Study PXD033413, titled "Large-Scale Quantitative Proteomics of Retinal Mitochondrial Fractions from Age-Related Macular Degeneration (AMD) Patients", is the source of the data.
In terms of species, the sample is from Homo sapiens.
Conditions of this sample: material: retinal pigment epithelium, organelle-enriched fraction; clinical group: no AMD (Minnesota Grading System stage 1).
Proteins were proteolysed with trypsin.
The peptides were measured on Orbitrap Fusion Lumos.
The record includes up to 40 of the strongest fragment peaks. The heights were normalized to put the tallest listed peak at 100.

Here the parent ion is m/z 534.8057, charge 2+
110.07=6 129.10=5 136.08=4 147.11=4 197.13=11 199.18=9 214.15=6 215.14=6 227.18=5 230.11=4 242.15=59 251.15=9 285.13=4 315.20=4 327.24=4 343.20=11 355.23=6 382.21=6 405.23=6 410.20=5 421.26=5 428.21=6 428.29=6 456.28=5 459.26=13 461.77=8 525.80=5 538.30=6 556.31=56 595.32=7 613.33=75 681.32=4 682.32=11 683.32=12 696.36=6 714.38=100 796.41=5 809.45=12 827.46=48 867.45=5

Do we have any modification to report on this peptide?
No, nothing to report.

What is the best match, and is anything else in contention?
GAILTGPPGTGK [high, 99%]

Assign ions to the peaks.
714.38,y8
613.33,y7
242.15,b3
556.31,y6
827.46,y9
459.26,y5
809.45,y9-H2O
197.13,int(LT-H2O)
199.18,int(IL-CO)
461.77,y10-H2O++
595.32,y7-H2O
215.14,int(LT)
696.36,y8-H2O
214.15,a3
405.23,y9-H2O++
428.29,a5
355.23,b4
538.30,y6-H2O
456.28,b5
129.10,y1-H2O
525.80,prec-H2O++
227.18,int(IL)
410.20,int(PPGTG)
147.11,y1
327.24,a4

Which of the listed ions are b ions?
b3, b4 and b5.

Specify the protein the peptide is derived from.
Mitochondrial inner membrane m-AAA protease component AFG3L2 (AFG3L2, Q9Y4W6), residues 343 to 354.

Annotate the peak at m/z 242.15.
m/z 242.15, ion b3, the first 3 residues (GAI), charge 1+.

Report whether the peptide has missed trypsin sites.
None present.